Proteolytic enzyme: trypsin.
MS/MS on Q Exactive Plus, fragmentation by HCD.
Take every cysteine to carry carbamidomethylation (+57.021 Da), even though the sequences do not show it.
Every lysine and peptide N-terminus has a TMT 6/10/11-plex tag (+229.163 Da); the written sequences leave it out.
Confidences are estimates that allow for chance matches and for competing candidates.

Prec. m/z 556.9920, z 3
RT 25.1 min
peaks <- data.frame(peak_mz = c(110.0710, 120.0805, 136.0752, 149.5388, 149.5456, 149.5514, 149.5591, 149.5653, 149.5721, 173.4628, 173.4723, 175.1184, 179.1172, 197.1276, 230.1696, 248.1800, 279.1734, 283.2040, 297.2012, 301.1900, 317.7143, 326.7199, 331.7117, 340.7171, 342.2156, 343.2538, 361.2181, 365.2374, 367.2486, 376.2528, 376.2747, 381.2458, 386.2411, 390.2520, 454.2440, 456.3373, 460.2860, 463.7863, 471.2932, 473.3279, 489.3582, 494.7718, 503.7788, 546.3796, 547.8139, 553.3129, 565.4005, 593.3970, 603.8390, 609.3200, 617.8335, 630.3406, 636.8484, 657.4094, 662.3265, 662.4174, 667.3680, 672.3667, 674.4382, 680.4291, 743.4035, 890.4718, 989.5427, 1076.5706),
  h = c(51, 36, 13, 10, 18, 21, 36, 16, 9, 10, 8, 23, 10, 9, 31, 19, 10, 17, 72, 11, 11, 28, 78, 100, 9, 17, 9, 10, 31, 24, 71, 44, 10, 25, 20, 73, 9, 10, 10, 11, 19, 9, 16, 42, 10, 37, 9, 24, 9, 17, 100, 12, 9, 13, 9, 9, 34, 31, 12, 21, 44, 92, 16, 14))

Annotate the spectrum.
175.1184 -> y1 +R, 361.2181 -> y3 +VS, 460.2860 -> y4 +V, 279.1734 -> y5(2+) +P, 672.3667 -> y6 +D, 743.4035 -> y7 +A, 890.4718 -> y8 +F, 989.5427 -> y9 +V, 1076.5706 -> y10 +S, 343.2538 -> b1 +L, 456.3373 -> b2 +L, 593.3970 -> b3 +H, 297.2012 -> b3(2+), 680.4291 -> b4 +S, 340.7171 -> b4(2+), 390.2520 -> b5(2+) +V, 463.7863 -> b6(2+) +F, 662.4174 -> b4-H2O, 331.7117 -> b4-H2O(2+), 381.2458 -> b5-H2O(2+), 547.8139 -> b8-H2O(2+), 565.4005 -> a3, 197.1276 -> internal PV, 110.0710 -> imm(H), 120.0805 -> imm(F), 230.1696 -> intact tag

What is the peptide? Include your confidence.
LLHSVFADPVVSR, 99%

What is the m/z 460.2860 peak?
m/z 460.2860 is labelled y4, which refers to the last 4 residues (VVSR), charge 1+.

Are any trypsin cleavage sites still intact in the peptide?
There are none.

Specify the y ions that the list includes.
y1, y3, y4, y5, y6, y7, y8, y9 and y10.

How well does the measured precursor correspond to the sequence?
The calculated m/z is 556.9927, so the error is -1.2 ppm.